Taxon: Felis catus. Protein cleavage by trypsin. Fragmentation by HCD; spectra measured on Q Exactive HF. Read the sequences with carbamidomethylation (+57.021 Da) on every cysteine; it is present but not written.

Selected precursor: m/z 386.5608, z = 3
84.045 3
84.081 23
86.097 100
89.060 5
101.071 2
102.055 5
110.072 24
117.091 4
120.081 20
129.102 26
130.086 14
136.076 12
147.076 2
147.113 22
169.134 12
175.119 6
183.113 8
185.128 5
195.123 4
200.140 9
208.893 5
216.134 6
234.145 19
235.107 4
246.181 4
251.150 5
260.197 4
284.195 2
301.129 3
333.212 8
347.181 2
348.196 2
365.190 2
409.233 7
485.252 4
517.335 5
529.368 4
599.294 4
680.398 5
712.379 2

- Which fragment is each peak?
  y1 147.113 | y2 234.145 | y3 333.212 | y5 517.335 | y6 680.398 | y7++ 409.233 | b6 712.379 | y1-H2O 129.102 | y1-NH3 130.086 | y2-H2O 216.134 | a2 200.140 | internal AI 185.128 | internal YA 235.107 | internal LH 251.150 | internal AIV 284.195 | internal HY 301.129 | internal LHYA 485.252 | imm(K-NH3) 84.081 | imm(L/I) 86.097 | imm(H) 110.072 | imm(Y) 136.076

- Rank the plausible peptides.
  LNLHYAIVSK
Match probability: 99%

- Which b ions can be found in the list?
  b6.

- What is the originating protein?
  glutamine--tRNA ligase (QARS1, A0ABI8ASW9), residues 487 to 496.